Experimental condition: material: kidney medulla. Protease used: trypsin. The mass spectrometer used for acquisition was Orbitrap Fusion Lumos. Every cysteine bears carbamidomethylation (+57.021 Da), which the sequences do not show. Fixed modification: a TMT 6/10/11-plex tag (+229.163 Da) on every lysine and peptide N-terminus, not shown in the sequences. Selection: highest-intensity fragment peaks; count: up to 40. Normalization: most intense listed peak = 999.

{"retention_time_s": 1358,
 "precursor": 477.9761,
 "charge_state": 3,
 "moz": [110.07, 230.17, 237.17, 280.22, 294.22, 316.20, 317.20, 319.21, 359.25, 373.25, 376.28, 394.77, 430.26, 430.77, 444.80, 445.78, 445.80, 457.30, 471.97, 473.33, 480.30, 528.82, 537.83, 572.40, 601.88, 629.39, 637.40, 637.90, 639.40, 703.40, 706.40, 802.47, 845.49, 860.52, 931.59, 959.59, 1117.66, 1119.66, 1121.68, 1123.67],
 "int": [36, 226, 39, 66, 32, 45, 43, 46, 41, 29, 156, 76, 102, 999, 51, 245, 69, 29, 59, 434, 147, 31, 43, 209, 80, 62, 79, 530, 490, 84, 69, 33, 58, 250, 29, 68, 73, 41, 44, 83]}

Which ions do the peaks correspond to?
230.17 -> intact tag | 237.17 -> y2++ | 294.22 -> b1++ | 373.25 -> b3++ | 376.28 -> y1 | 430.77 -> b4++ | 471.97 -> p-H2O+++ | 473.33 -> y2 | 480.30 -> b5++ | 528.82 -> b6++ | 572.40 -> y3 | 845.49 -> y6 | 860.52 -> b4 | 931.59 -> a5 | 959.59 -> b5

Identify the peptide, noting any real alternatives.
KGTDVPK
Est. probability: 99%

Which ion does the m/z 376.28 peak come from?
m/z 376.28 is identified as y1, representing the last residue (K), charge 1+.